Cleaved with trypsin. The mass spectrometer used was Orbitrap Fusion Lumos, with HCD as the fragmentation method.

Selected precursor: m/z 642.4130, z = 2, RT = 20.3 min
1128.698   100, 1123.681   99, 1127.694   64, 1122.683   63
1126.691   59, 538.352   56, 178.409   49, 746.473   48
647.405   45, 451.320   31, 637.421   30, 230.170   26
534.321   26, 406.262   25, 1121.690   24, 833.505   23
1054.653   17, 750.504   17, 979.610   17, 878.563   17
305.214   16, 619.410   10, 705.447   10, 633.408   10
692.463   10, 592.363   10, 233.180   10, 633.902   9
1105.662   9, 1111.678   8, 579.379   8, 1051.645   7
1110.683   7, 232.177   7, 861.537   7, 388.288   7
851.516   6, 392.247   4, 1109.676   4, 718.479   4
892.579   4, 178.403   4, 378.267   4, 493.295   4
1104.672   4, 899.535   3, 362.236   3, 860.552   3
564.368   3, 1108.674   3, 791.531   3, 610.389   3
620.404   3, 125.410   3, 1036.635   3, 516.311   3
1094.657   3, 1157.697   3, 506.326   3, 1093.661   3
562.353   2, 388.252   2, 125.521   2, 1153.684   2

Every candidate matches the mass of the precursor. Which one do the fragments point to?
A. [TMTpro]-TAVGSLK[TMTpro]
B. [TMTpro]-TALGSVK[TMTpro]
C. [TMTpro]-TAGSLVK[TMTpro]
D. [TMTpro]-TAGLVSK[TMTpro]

D fits best.

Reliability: 98%
Annotation:
  451.320 y1
  538.352 y2
  637.421 y3
  750.504 y4
  878.563 y6
  406.262 b1
  534.321 b3
  647.405 b4
  746.473 b5
  833.505 b6
  619.410 y3-18
  860.552 y6-18
  861.537 y6-17
  516.311 b3-18
  378.267 a1
  506.326 a3
  718.479 a5
  633.408 p-18^2
  633.902 p-17^2
  305.214 cleaved tag